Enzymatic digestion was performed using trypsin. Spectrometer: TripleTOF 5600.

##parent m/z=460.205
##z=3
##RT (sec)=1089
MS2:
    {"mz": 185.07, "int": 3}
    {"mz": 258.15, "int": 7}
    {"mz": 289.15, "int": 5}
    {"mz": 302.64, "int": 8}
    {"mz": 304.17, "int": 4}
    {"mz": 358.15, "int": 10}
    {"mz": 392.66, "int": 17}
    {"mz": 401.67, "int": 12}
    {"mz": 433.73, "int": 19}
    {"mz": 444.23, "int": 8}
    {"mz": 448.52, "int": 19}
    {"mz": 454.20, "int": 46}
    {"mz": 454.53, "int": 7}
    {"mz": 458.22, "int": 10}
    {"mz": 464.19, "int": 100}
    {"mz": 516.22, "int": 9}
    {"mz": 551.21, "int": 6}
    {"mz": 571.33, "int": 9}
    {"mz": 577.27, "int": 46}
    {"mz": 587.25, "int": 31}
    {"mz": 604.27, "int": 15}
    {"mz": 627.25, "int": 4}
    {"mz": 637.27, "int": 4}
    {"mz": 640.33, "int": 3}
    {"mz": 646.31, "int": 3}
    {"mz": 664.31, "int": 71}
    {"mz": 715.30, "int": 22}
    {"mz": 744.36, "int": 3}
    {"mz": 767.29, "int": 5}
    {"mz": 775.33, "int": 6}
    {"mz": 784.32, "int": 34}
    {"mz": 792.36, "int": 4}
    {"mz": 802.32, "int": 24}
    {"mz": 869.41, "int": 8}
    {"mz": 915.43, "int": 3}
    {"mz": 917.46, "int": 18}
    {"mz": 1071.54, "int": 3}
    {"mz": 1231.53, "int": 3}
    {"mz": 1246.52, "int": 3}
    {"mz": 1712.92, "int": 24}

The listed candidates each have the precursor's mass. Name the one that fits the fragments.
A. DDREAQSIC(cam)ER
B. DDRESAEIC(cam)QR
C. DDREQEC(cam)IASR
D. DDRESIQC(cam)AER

Answer A: DDREAQSIC(cam)ER. The number of matched b and y ions is 12 for A, 0 for B, 0 for C and 1 for D.

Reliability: 99%
Fragment matches: 304.17 = y2 | 358.15 = b6++ | 392.66 = b7-H2O++ | 401.67 = b7++ | 454.20 = parent-H2O+++ | 454.53 = parent-NH3+++ | 458.22 = b8++ | 464.19 = y3 | 577.27 = y4 | 587.25 = b5 | 646.31 = y5-H2O | 664.31 = y5 | 715.30 = b6 | 775.33 = y6-NH3 | 784.32 = b7-H2O | 792.36 = y6 | 802.32 = b7 | 915.43 = b8